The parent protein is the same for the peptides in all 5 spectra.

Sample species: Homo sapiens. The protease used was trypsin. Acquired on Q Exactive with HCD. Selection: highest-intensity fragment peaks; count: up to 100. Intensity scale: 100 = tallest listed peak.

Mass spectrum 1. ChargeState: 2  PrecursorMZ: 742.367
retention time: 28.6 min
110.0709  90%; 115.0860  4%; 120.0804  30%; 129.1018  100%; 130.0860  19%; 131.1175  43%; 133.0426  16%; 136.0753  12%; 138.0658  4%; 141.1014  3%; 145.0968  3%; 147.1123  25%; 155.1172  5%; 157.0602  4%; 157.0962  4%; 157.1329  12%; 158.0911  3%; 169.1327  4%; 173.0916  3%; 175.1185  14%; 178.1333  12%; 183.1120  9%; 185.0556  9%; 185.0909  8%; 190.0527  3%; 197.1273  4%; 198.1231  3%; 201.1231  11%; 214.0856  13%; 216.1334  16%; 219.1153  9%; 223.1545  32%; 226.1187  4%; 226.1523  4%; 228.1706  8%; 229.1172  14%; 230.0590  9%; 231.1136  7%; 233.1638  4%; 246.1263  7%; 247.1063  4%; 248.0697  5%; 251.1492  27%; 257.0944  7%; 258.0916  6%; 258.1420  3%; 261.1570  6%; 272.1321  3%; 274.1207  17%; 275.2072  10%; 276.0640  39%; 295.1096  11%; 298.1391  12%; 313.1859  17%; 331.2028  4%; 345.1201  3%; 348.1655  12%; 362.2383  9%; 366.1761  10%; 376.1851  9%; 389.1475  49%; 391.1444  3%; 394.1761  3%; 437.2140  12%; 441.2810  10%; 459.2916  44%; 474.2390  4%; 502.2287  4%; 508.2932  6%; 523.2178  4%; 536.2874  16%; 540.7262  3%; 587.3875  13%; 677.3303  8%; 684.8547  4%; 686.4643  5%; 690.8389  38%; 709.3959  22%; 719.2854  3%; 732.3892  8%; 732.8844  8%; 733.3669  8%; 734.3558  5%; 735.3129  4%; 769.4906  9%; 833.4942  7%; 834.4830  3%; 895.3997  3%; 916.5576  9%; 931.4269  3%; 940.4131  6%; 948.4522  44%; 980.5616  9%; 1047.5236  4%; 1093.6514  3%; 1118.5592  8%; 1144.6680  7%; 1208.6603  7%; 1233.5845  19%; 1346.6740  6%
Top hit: HLDAVPC[Carbamidomethyl]STTINR
Est. probability: 0.99
Peak assignments: 110.0709: imm(H), 133.0426: imm(C(cam)), 158.0911: y1-NH3, 175.1185: y1, 223.1545: a2, 251.1492: b2, 272.1321: y2-NH3, 345.1201: int. PC[Carbamidomethyl]S, 348.1655: b3-H2O, 366.1761: b3, 437.2140: b4, 733.3669: prec-H2O 2+, 931.4269: y8-NH3, 948.4522: y8, 1047.5236: y9, 1118.5592: y10, 1233.5845: y11, 1346.6740: y12

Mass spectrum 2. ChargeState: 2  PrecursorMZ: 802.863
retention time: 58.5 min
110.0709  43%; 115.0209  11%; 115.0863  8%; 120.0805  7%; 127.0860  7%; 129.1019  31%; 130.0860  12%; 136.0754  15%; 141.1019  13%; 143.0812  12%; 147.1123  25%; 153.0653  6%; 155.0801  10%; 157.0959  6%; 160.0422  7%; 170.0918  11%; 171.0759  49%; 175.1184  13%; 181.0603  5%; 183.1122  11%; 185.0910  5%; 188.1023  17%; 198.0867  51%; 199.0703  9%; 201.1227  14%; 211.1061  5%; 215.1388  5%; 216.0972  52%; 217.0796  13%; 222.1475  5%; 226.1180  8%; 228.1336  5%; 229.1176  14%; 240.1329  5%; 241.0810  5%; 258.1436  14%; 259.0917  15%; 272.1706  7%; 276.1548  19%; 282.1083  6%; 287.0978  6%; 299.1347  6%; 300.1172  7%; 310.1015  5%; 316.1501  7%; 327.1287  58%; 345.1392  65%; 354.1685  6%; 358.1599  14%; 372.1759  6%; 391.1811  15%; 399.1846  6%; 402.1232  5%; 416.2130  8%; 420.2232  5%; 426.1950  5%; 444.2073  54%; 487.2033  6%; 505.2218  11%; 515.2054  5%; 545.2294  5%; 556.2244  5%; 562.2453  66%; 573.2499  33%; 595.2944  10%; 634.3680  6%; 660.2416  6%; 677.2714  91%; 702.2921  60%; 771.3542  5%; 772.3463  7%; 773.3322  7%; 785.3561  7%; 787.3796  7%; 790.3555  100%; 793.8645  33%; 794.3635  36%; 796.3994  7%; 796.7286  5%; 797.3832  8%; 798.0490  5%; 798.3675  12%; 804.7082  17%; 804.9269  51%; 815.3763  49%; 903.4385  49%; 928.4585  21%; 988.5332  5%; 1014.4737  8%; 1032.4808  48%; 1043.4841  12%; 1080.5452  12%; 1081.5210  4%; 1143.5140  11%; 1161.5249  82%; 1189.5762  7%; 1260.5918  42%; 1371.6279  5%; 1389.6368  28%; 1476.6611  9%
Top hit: [Carbamidomethyl]-ASEVEEILDGNDEK
Est. probability: 0.85
Peak assignments: 129.1019: y1-H2O, 130.0860: y1-NH3, 147.1123: y1, 188.1023: a2, 198.0867: b2-H2O, 199.0703: int. SE-H2O, 201.1227: int. EV-CO, 211.1061: int. EV-H2O, 216.0972: b2, 217.0796: int. SE, 229.1176: int. EV, 241.0810: int. EE-H2O, 258.1436: y2-H2O, 259.0917: int. EE, 276.1548: y2, 287.0978: int. DGN, 316.1501: int. SEV, 327.1287: b3-H2O, 345.1392: b3, 358.1599: int. EVE, 372.1759: int. EEI, 391.1811: y3, 402.1232: int. DGND, 416.2130: a4, 426.1950: b4-H2O, 444.2073: b4, 487.2033: int. EVEE, 505.2218: y4, 562.2453: y5, 573.2499: b5, 660.2416: y6-NH3, 677.2714: y6, 702.2921: b6, 772.3463: y7-H2O, 773.3322: y7-NH3, 787.3796: a7, 790.3555: y7, 793.8645: prec-H2O 2+, 794.3635: prec-H2O 2+ isotope, 815.3763: b7, 903.4385: y8, 928.4585: b8, 1014.4737: y9-H2O, 1032.4808: y9, 1043.4841: b9, 1143.5140: y10-H2O, 1161.5249: y10, 1260.5918: y11, 1371.6279: y12-H2O, 1389.6368: y12, 1476.6611: y13

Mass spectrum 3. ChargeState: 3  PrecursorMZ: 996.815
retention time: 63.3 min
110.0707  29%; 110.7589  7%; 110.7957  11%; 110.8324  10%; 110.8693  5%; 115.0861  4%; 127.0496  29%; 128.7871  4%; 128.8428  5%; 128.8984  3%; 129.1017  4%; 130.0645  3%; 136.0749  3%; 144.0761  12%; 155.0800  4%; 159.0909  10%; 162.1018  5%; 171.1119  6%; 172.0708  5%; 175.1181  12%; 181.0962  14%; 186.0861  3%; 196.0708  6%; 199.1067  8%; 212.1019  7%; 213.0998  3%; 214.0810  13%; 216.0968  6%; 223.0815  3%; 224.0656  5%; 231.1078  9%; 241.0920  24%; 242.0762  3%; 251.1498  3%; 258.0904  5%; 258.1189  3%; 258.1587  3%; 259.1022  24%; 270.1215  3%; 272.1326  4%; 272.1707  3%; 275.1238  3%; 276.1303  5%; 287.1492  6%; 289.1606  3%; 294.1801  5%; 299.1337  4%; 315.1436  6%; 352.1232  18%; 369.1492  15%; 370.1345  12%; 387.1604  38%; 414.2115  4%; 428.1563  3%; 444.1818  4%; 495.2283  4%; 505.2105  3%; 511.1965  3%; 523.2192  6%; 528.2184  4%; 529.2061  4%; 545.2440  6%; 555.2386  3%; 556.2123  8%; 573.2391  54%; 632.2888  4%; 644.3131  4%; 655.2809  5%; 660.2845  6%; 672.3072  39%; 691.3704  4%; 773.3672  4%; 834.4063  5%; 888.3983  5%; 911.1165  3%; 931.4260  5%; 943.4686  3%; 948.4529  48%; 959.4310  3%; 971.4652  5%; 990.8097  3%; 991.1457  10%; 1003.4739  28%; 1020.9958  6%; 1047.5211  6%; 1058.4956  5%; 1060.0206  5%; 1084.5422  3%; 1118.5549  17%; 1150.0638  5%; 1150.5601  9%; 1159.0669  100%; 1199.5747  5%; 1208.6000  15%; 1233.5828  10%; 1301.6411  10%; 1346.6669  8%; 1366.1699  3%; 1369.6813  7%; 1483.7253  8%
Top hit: [Carbamidomethyl]-NSQWVPTLPNSSHHLDAVPC[Carbamidomethyl]STTINR
Est. probability: 0.90
Peak assignments: 110.0707: imm(H), 144.0761: a1, 159.0909: imm(W), 171.1119: int. AV, 172.0708: b1, 175.1181: y1, 181.0962: int. PT-H2O, 199.1067: int. PT, 212.1019: int. PN, 216.0968: int. SQ, 231.1078: a2, 241.0920: b2-H2O, 242.0762: b2-NH3, 251.1498: int. HL, 258.0904: int. PC[Carbamidomethyl], 259.1022: b2, 272.1326: y2-NH3, 275.1238: int. HH, 287.1492: int. QW-CO, 289.1606: y2, 299.1337: int. PNS, 315.1436: int. QW, 369.1492: b3-H2O, 370.1345: b3-NH3, 387.1604: b3, 414.2115: int. QWV, 545.2440: a4, 556.2123: b4-NH3, 573.2391: b4, 644.3131: a5, 655.2809: b5-NH3, 660.2845: int. PNSSHH, 672.3072: b5, 691.3704: y6, 931.4260: y8-NH3, 948.4529: y8, 971.4652: b17 2+, 990.8097: prec-H2O 3+, 991.1457: prec-NH3 3+, 1003.4739: y18 2+, 1020.9958: b18 2+, 1047.5211: y9, 1060.0206: y19 2+, 1118.5549: y10, 1150.0638: y21-H2O 2+, 1150.5601: y21-NH3 2+, 1159.0669: y21 2+, 1208.6000: y22 2+, 1233.5828: y11, 1301.6411: y23 2+, 1346.6669: y12, 1483.7253: y13

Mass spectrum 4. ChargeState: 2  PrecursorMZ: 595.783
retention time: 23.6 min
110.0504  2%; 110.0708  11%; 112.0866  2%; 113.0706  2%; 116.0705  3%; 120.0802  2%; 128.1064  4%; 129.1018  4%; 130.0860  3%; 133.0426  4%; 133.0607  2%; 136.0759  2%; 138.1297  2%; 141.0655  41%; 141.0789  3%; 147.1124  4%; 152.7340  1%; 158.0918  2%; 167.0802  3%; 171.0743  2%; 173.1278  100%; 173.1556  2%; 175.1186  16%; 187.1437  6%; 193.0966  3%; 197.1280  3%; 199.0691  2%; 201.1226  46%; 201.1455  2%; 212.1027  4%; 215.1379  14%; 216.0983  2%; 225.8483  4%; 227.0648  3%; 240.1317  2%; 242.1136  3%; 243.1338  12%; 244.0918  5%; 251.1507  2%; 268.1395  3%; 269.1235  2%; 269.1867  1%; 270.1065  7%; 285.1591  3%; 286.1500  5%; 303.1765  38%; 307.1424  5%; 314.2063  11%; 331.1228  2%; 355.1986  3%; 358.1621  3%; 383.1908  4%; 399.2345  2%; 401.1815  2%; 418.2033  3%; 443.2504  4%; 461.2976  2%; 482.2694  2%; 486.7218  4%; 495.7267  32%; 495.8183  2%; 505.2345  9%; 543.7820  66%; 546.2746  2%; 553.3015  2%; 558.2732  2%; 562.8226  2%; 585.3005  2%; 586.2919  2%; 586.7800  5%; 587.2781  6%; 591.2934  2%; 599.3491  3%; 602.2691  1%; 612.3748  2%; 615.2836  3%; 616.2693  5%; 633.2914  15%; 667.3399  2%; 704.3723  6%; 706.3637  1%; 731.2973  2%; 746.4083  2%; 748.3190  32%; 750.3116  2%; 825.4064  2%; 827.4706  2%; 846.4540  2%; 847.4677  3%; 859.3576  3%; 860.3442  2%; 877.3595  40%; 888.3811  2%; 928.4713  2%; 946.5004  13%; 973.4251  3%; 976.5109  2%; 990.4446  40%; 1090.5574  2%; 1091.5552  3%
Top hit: SILEDQSDQR
Est. probability: 0.99
Peak assignments: 112.0866: imm(R-NH3), 158.0918: y1-NH3, 173.1278: a2, 175.1186: y1, 201.1226: b2, 215.1379: int. LE-CO, 216.0983: int. QS, 243.1338: int. LE, 244.0918: int. DQ, 286.1500: y2-NH3, 303.1765: y2, 314.2063: b3, 331.1228: int. DQS, 358.1621: int. LED, 418.2033: y3, 443.2504: b4, 486.7218: y8-H2O 2+, 495.7267: y8 2+, 505.2345: y4, 558.2732: b5, 586.7800: prec-H2O 2+, 587.2781: prec-H2O 2+ isotope, 615.2836: y5-H2O, 616.2693: y5-NH3, 633.2914: y5, 731.2973: y6-NH3, 748.3190: y6, 859.3576: y7-H2O, 877.3595: y7, 973.4251: y8-NH3, 990.4446: y8

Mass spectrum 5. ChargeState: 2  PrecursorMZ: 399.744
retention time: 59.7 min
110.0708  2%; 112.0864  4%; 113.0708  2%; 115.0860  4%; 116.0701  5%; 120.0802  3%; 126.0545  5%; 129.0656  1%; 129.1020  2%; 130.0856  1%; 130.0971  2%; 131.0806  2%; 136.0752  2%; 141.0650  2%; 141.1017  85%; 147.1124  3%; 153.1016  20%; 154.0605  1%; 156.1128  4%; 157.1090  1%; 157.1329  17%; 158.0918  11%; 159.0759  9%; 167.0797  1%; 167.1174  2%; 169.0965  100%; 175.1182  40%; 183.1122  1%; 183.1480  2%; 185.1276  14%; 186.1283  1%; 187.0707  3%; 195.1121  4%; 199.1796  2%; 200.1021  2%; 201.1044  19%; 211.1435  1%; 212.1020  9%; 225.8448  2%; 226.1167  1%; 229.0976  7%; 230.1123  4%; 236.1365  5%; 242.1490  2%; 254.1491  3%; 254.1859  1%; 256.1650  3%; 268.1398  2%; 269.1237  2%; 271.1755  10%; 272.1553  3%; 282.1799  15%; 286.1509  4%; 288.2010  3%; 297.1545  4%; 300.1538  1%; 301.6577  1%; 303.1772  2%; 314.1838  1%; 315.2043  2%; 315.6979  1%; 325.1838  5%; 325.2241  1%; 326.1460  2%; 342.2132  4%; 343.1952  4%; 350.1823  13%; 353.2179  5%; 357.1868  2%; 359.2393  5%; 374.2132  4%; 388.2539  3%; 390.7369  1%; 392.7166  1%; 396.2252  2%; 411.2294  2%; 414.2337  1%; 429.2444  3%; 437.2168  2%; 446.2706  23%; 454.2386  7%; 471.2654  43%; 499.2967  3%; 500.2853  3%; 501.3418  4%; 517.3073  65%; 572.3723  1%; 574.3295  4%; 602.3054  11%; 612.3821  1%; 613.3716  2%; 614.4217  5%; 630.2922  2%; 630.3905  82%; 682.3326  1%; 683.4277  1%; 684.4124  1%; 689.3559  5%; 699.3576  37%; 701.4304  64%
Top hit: PAIASAIR
Est. probability: 0.99
Peak assignments: 112.0864: imm(R-NH3), 131.0806: int. AS-CO, 141.0650: int. AS-H2O, 141.1017: a2, 157.1090: y1-H2O, 157.1329: int. AI-CO, 158.0918: y1-NH3, 159.0759: int. AS, 169.0965: b2, 175.1182: y1, 185.1276: int. AI, 212.1020: int. ASA-H2O, 230.1123: int. ASA, 254.1859: a3, 256.1650: int. AIA, 271.1755: y2-NH3, 282.1799: b3, 288.2010: y2, 315.6979: y6 2+, 325.2241: a4, 342.2132: y3-NH3, 343.1952: int. AIAS, 353.2179: b4, 359.2393: y3, 390.7369: prec-H2O 2+, 429.2444: y4-NH3, 446.2706: y4, 499.2967: y5-H2O, 500.2853: y5-NH3, 517.3073: y5, 612.3821: y6-H2O, 630.3905: y6, 701.4304: y7

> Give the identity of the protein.
SWI/SNF-related matrix-associated actin-dependent regulator of chromatin subfamily B member 1 (SMARCB1, Q12824).

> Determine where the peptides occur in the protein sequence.
ASEVEEILDGNDEK (93-106), NSQWVPTLPNSSHHLDAVPCSTTINR (128-153), HLDAVPCSTTINR (141-153), PAIASAIR (235-242), SILEDQSDQR (252-261).

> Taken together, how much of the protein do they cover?
Coverage by residue: 58 of 385 (15%).